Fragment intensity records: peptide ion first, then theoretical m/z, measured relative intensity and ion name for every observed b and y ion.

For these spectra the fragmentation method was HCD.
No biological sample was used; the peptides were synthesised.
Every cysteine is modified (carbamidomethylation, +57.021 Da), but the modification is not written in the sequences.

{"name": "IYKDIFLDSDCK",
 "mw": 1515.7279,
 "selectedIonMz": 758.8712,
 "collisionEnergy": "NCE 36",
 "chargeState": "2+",
 "peaks": [[147.113,180,"y1"],[277.155,68,"b2"],[307.143,999,"y2"],[422.170,169,"y3"],[509.202,505,"y4"],[520.277,270,"b4"],[620.798,61,"y10^2"],[624.229,516,"y5"],[737.313,399,"y6"],[884.382,620,"y7"],[997.466,258,"y8"],[1112.493,450,"y9"],[1240.588,214,"y10"]]}

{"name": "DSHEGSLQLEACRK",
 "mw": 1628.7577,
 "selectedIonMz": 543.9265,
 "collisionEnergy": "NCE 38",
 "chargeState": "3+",
 "peaks": [[147.113,499,"y1"],[267.644,87,"y4^2"],[340.125,286,"b3"],[388.708,56,"y6^2"],[463.245,256,"y3"],[469.168,245,"b4"],[509.279,58,"y8^2"],[526.189,135,"b5"],[534.282,787,"y4"],[613.221,567,"b6"],[663.324,999,"y5"],[726.305,244,"b7"],[776.408,757,"y6"],[854.364,250,"b8"],[904.467,177,"y7"]]}

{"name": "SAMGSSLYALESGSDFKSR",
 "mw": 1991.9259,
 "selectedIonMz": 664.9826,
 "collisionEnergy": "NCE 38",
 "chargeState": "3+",
 "peaks": [[159.076,418,"b2"],[175.119,210,"y1"],[262.151,153,"y2"],[269.161,23,"y4^2"],[290.117,32,"b3"],[390.246,119,"y3"],[442.217,104,"y8^2"],[506.738,45,"y9^2"],[537.314,683,"y4"],[563.280,38,"y10^2"],[598.799,36,"y11^2"],[652.341,118,"y5"],[739.373,133,"y6"],[796.395,433,"y7"],[866.398,37,"b17^2"],[883.427,999,"y8"],[1012.469,884,"y9"],[1110.514,30,"b11"],[1125.553,571,"y10"],[1196.591,657,"y11"],[1359.654,336,"y12"]]}

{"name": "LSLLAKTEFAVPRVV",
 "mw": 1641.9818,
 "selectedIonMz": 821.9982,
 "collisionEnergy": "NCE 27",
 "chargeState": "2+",
 "peaks": [[201.123,64,"b2"],[314.207,304,"b3"],[427.292,201,"b4"],[470.309,999,"y4"],[498.329,178,"b5"],[569.377,273,"y5"],[573.338,176,"y10^2"],[608.856,205,"y11^2"],[626.424,123,"b6"],[640.414,227,"y6"],[665.398,270,"y12^2"],[713.924,141,"b13^2"],[721.940,237,"y13^2"],[727.471,175,"b7"],[763.459,157,"b14^2"],[765.456,150,"y14^2"],[787.482,331,"y7"],[856.514,158,"b8"],[916.525,308,"y8"],[1003.582,126,"b9"],[1017.573,918,"y9"],[1074.619,127,"b10"],[1145.668,522,"y10"],[1173.688,377,"b11"],[1216.705,486,"y11"],[1329.789,58,"y12"]]}

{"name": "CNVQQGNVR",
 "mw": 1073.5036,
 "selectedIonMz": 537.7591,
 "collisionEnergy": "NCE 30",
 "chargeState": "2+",
 "peaks": [[175.119,196,"y1"],[274.187,67,"y2"],[275.081,999,"b2"],[374.149,619,"b3"],[445.252,597,"y4"],[573.310,619,"y5"],[630.266,54,"b5"],[701.369,981,"y6"],[800.437,782,"y7"],[914.480,79,"y8"]]}

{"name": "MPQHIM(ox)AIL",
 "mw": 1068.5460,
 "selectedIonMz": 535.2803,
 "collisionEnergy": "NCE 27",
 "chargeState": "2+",
 "peaks": [[132.102,201,"y1"],[229.101,17,"b2"],[245.186,124,"y2"],[316.223,11,"y3"],[357.159,7,"b3"],[377.672,501,"b6^2"],[413.191,985,"b7^2"],[463.258,13,"y4"],[469.733,99,"b8^2"],[494.218,63,"b4"],[607.302,106,"b5"],[713.401,19,"y6"],[754.337,221,"b6"],[825.375,999,"b7"],[841.460,14,"y7"],[938.459,276,"b8"]]}

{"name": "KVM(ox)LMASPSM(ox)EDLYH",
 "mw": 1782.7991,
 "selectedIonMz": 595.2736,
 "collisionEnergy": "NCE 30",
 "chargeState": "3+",
 "peaks": [[156.077,999,"y1"],[228.171,28,"b2"],[310.169,19,"b5^2"],[319.140,168,"y2"],[345.688,28,"b6^2"],[375.206,26,"b3"],[389.204,44,"b7^2"],[412.168,60,"y6^2"],[432.224,65,"y3"],[488.290,134,"b4"],[504.211,640,"y8^2"],[547.251,104,"y4"],[547.727,89,"y9^2"],[619.331,130,"b5"],[676.294,196,"y5"],[690.368,136,"b6"],[777.400,408,"b7"],[823.329,153,"y6"],[828.359,26,"y14^2"],[910.361,182,"y7"],[961.485,25,"b9"],[1007.414,102,"y8"]]}

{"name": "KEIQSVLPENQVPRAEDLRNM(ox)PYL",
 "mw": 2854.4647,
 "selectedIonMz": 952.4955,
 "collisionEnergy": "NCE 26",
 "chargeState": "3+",
 "peaks": [[258.145,89,"b2"],[371.229,330,"b3"],[499.287,88,"b4"],[685.388,282,"b6"],[798.472,352,"b7"],[859.438,103,"y14^2"],[916.460,149,"y15^2"],[922.482,371,"y7"],[967.503,426,"b17^2"],[1029.507,999,"y17^2"],[1086.049,701,"y18^2"],[1135.583,305,"y19^2"],[1179.099,519,"y20^2"],[1243.129,142,"y21^2"],[1299.671,122,"y22^2"]]}

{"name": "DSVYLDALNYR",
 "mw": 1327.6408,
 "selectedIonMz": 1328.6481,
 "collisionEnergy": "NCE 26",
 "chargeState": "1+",
 "peaks": [[175.119,52,"y1"],[338.182,26,"y2"],[465.198,20,"b4"],[565.309,21,"y4"],[578.282,13,"b5"],[636.346,999,"y5"],[693.309,17,"b6"],[751.373,36,"y6"],[764.346,80,"b7"],[877.430,36,"b8"],[991.473,18,"b9"],[1027.521,13,"y8"],[1126.589,16,"y9"],[1154.536,53,"b10"],[1213.621,672,"y10"]]}

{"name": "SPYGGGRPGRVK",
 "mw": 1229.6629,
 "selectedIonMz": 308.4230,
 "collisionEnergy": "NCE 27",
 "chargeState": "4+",
 "peaks": [[147.113,12,"y1"],[185.092,38,"b2"],[276.172,39,"y8^3"],[278.682,13,"y5^2"],[295.179,96,"y9^3"],[349.533,57,"y10^3"],[381.884,54,"y11^3"],[385.243,28,"y7^2"],[413.754,173,"y8^2"],[442.265,999,"y9^2"],[523.796,335,"y10^2"],[556.357,42,"y5"]]}

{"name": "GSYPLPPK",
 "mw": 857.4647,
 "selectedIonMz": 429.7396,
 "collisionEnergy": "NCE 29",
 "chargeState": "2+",
 "peaks": [[145.061,43,"b2"],[147.113,51,"y1"],[244.166,116,"y2"],[276.181,159,"y5^2"],[308.124,14,"b3"],[341.218,999,"y3"],[357.713,92,"y6^2"],[405.177,20,"b4"],[454.302,57,"y4"],[518.261,8,"b5"],[551.355,366,"y5"],[615.314,3,"b6"],[714.419,69,"y6"]]}

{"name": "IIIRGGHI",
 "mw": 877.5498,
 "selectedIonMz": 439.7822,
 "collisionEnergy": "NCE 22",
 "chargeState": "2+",
 "peaks": [[132.102,86,"y1"],[227.175,234,"b2"],[269.161,52,"y2"],[326.182,6,"y3"],[326.698,60,"y6^2"],[374.235,999,"b7^2"],[383.240,693,"y7^2"],[496.361,46,"b4"],[539.305,85,"y5"],[553.382,6,"b5"],[610.404,89,"b6"],[652.389,789,"y6"],[747.462,381,"b7"],[765.473,268,"y7"]]}

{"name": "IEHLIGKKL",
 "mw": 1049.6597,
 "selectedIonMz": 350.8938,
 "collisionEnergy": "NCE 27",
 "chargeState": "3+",
 "peaks": [[132.102,72,"y1"],[190.600,17,"b3^2"],[223.160,103,"y4^2"],[243.134,77,"b2"],[260.197,385,"y2"],[279.702,24,"y5^2"],[336.244,23,"y6^2"],[380.193,795,"b3"],[388.292,51,"y3"],[404.774,573,"y7^2"],[445.313,550,"y4"],[460.290,832,"b8^2"],[469.295,999,"y8^2"],[493.277,176,"b4"],[558.397,399,"y5"],[663.382,18,"b6"],[671.481,401,"y6"]]}

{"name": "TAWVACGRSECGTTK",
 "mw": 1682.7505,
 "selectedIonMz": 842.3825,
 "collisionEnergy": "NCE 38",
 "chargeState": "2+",
 "peaks": [[147.113,214,"y1"],[173.092,309,"b2"],[248.160,333,"y2"],[359.171,685,"b3"],[756.340,168,"y13^2"],[782.335,113,"y7"],[1155.488,308,"y10"],[1226.525,999,"y11"],[1325.594,489,"y12"]]}